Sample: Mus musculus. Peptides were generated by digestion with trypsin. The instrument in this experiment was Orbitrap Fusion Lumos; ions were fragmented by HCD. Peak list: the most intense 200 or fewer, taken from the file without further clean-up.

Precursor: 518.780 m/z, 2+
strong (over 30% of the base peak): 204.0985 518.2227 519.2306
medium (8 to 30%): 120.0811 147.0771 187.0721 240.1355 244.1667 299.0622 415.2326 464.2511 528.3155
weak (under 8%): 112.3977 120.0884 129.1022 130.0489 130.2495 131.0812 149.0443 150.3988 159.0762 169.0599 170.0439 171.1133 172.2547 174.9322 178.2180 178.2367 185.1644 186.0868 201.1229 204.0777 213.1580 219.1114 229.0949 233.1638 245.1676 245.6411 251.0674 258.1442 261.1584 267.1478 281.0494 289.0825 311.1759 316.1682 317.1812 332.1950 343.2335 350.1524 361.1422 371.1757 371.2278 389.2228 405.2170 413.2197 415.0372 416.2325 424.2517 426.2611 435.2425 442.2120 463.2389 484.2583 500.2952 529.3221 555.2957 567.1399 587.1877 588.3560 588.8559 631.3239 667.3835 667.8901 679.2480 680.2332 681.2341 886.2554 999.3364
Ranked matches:
1. ASVIMAFIGQ, 0.99
Mods: none; Elemental formula: C47H77N11O13S; Theoretical neutral mass: 1035.5423 Da; Intensity explained: 30%; Cleavages seen: 7 of 9; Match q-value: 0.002; Protein: LOC72520 protein (LOC72520, Q811J2); Residues: 439-448; Taxon: Mus musculus; Peptide ends: one end was not made by the enzyme; Stretches of unproven order: A1-S2, M5-A6
Labelled peaks:
- 120.0811: immonium F
- 130.0489: y1-NH3
- 131.0812: a2
- 147.0771: y1
- 159.0762: b2
- 186.0868: y2-H2O
- 187.0721: y2-NH3
- 204.0985: y2
- 240.1355: b3-H2O
- 258.1442: b3
- 316.1682: int. IMA
- 317.1812: y3
- 332.1950: int. AFI
- 343.2335: a4
- 350.1524: int. MAF
- 371.2278: b4
- 463.2389: int. IMAF
- 464.2511: y4
- 484.2583: b5-H2O
- 555.2957: b6-H2O